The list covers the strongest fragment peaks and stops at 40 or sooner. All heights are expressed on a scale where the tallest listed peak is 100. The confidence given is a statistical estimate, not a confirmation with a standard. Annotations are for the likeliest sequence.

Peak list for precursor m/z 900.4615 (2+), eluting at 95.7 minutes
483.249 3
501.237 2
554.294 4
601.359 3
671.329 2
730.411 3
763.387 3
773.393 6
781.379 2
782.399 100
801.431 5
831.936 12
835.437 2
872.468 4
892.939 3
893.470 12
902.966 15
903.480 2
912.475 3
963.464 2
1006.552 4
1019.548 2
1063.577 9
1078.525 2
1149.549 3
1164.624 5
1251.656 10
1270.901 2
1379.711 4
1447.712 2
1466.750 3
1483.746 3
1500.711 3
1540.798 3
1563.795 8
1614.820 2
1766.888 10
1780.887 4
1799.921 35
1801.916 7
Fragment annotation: y7 (801.43), y8 (872.47), b7 (781.38), b10-H2O (1078.53)
Possible peptides: {"VSLDVNH(ox)FAPDELTVK": "doubtful, 35%"}
Observed mass: 1798.908 Da

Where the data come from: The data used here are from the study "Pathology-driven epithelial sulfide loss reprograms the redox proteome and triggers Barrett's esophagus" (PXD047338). The sample was taken from Homo sapiens. Sample conditions: material: esophageal biopsy. The protein sample was treated with trypsin for digestion. Spectra were acquired on timsTOF Pro 2.